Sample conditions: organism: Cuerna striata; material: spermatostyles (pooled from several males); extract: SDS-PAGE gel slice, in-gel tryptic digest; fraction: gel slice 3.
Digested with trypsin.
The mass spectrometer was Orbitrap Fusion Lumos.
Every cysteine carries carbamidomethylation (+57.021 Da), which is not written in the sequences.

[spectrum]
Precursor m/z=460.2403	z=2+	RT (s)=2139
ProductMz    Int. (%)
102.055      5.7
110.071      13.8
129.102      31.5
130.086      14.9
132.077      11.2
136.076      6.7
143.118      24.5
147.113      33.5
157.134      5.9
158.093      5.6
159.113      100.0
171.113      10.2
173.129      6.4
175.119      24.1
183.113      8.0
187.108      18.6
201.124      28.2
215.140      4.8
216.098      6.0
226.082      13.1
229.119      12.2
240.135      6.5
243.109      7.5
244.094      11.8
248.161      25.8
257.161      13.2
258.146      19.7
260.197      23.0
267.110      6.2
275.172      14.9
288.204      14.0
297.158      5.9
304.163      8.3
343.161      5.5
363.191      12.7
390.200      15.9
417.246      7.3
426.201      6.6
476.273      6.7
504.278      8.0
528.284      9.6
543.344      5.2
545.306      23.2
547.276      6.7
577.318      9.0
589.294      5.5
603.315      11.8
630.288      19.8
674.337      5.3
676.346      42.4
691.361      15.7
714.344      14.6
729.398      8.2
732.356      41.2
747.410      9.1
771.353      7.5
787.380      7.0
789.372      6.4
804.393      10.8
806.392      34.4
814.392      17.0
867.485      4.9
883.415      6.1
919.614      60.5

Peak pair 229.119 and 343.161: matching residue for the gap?
Measured gap 114.042 versus residue mass 114.043: a match to asparagine (N).

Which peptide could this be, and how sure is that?
  LDNTLDTK, 99%

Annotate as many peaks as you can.
129.102 y1-H2O; 130.086 y1-NH3; 147.113 y1; 201.124 a2; 229.119 b2; 248.161 y2; 343.161 b3; 363.191 y3; 426.201 b4-H2O; 476.273 y4; 577.318 y5; 674.337 y6-NH3; 691.361 y6; 789.372 y7-NH3; 806.392 y7

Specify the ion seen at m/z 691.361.
Assignment for m/z 691.361: y6, i.e. the last 6 residues (NTLDTK), charge 1+.

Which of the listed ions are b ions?
b2 and b3.